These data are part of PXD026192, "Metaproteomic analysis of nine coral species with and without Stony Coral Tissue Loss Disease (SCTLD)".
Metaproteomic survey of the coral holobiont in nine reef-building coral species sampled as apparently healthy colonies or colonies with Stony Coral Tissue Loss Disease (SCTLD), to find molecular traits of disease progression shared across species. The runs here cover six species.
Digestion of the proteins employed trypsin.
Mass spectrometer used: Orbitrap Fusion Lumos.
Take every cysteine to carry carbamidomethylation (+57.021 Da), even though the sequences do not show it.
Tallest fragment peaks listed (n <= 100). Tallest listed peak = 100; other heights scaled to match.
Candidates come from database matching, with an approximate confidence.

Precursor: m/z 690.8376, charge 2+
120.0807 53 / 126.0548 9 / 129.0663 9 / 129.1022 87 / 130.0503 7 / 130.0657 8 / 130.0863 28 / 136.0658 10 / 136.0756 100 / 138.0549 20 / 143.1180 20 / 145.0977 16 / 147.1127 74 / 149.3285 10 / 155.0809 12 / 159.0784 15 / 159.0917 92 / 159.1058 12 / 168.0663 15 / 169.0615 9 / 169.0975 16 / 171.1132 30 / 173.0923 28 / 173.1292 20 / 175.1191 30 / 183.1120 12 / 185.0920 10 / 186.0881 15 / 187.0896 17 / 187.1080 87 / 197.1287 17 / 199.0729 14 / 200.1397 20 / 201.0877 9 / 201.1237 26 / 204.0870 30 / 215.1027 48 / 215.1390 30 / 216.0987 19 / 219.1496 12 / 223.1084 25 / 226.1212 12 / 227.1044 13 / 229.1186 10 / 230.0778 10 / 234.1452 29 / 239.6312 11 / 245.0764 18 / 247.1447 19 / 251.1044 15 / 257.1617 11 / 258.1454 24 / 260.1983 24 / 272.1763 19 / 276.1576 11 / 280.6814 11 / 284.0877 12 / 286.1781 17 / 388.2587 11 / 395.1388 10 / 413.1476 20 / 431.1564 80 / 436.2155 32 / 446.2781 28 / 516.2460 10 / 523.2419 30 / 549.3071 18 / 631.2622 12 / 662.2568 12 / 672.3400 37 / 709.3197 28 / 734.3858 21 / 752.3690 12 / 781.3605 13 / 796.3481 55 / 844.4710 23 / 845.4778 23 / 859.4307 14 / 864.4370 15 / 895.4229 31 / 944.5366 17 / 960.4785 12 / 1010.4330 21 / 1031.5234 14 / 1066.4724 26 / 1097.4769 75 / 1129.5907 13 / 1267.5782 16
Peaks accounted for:
147.1127 → y1 +K
234.1452 → y2 +S
523.2419 → y5 +SSD
709.3197 → y6 +W
796.3481 → y7 +S
895.4229 → y8 +V
1010.4330 → y9 +D
1097.4769 → y10 +S
1267.5782 → y12 +GI
171.1132 → b2 +LG
129.1022 → y1-H2O
130.0863 → y1-NH3
143.1180 → a2
258.1454 → int GIS
159.0917 → Imm-W
Candidate sequences:
1. LGISDVSWSSDSK (firm, 99%)
Modified residues: none
Molecular formula: C59H93N15O23
Calculated monoisotopic mass: 1379.6569 Da
Matched intensity: 30%
Order not shown by the fragments: S9-D11